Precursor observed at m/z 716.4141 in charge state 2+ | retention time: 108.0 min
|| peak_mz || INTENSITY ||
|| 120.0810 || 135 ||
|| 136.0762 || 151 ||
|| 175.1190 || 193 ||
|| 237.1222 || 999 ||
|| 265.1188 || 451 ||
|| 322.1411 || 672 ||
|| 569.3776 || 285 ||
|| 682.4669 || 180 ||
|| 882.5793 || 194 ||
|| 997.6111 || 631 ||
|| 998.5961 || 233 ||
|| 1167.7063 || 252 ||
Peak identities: 175.1190 y1, 569.3776 y5, 682.4669 y6, 882.5793 y8, 997.6111 y9, 1167.7063 y11, 265.1188 b2, 322.1411 b3, 237.1222 a2, 136.0762 imm(Y)
Suggested sequence: TYGIDSLLPALLR
Confidence in the match: confident
Molecular formula: C66H110N16O19; Calculated mass: 1430.8133 Da; Explained intensity: 92%; From protein: TOG domain-containing protein (LOC101265274, A0A3Q7I3D7); Residues: 908-920; Measured neutral mass: 1430.814 Da; Order taken from the database: T1-Y2, S6-L7, P9-L12

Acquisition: The sample was taken from Solanum lycopersicum. Sample details: strain: Micro-Tom; material: stamens from 10 mm floral buds. The sample was digested using trypsin. Tandem mass spectra were obtained on Q Exactive.